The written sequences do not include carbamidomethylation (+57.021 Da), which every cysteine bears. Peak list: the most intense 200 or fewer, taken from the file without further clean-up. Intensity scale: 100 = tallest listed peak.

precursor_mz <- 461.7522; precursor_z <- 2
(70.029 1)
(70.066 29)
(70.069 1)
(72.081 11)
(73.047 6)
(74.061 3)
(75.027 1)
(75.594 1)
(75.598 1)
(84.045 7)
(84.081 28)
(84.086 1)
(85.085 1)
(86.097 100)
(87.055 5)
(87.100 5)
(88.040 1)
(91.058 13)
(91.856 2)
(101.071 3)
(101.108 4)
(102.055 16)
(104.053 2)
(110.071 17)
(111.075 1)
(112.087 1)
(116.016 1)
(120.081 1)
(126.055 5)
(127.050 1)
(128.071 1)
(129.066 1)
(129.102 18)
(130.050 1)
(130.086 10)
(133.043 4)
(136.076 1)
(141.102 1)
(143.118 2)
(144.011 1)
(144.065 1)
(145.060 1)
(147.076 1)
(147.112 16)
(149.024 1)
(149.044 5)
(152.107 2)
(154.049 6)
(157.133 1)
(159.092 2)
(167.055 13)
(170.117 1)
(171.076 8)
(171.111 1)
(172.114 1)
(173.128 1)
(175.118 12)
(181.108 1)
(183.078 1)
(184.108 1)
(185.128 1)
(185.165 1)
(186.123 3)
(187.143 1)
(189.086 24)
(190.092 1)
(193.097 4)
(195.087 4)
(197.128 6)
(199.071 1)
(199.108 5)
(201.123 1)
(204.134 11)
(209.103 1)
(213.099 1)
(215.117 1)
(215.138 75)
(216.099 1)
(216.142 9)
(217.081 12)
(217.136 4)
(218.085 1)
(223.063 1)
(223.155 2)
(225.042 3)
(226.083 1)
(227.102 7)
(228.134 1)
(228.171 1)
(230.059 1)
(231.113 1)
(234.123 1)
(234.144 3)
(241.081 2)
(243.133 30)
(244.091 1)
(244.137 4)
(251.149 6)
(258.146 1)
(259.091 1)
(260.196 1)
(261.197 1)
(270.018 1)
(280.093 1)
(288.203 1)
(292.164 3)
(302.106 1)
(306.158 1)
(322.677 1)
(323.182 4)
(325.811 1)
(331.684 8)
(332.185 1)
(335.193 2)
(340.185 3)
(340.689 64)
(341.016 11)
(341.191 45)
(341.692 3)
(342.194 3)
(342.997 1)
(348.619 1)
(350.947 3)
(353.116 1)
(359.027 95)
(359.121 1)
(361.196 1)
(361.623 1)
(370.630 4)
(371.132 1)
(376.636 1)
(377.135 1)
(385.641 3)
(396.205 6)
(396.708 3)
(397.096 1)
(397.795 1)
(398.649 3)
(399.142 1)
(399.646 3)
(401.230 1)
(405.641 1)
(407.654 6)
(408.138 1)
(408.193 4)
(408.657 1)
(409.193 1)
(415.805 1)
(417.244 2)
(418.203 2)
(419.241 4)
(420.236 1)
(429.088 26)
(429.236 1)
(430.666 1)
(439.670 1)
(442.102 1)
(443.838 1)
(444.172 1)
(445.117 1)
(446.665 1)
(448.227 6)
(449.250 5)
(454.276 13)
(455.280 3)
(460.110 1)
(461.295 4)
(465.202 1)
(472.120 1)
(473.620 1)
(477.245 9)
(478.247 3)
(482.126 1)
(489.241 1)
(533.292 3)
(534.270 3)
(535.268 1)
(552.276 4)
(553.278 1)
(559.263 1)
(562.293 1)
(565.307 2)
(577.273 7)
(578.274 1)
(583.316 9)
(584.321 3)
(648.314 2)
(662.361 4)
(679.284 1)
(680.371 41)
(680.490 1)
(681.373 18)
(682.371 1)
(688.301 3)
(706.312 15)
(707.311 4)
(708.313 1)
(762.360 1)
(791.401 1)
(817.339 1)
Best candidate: LEPELHGK, highly likely, 95%
Monoisotopic mass: 921.4920 Da
Mass error: -2.3 ppm
Bond coverage: 5 of 7
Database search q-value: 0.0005
Protein: Sideroflexin FSF1 (FSF1, Q12029)
Protein positions: 303-310
Measured neutral mass: 921.490 Da
Annotation:
m/z 70.066: imm. P
m/z 84.045: imm. E-18
m/z 84.081: imm. K-17
m/z 85.085: imm. K-17 isotope
m/z 86.097: imm. L/I
m/z 87.100: imm. L/I isotope
m/z 101.108: imm. K
m/z 102.055: imm. E
m/z 110.071: imm. H
m/z 111.075: imm. H isotope
m/z 129.102: y1-18
m/z 130.086: y1-17
m/z 147.112: y1
m/z 186.123: y2-18
m/z 195.087: int HG
m/z 199.108: int EP-28
m/z 204.134: y2
m/z 215.138: a2
m/z 216.142: a2 isotope
m/z 223.155: int LH-28
m/z 227.102: int EP
m/z 243.133: b2
m/z 244.137: b2 isotope
m/z 251.149: int LH
m/z 292.164: y5^2+
m/z 323.182: y3-18
m/z 331.684: y6-18^2+
m/z 332.185: y6-18^2+ isotope
m/z 340.185: b3
m/z 340.689: y6^2+
m/z 341.191: y6^2+ isotope
m/z 341.692: y6^2+ 2nd isotope
m/z 342.194: y6^2+ 3rd isotope
m/z 396.205: y7-18^2+
m/z 396.708: y7-18^2+ isotope
m/z 454.276: y4
m/z 455.280: y4 isotope
m/z 477.245: int PELH
m/z 478.247: int PELH isotope
m/z 565.307: y5-18
m/z 583.316: y5
m/z 584.321: y5 isotope
m/z 662.361: y6-18
m/z 680.371: y6
m/z 681.373: y6 isotope
m/z 682.371: y6 2nd isotope
m/z 791.401: y7-18

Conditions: organism=Saccharomyces cerevisiae. Experimental condition: strain: S288c (ATCC 204508); material: tryptic digest of whole cells with spiked-in protein digests; spike-in mixture: sample 1. Enzymatic digestion was performed using trypsin. MS/MS on Q Exactive, fragmentation by HCD.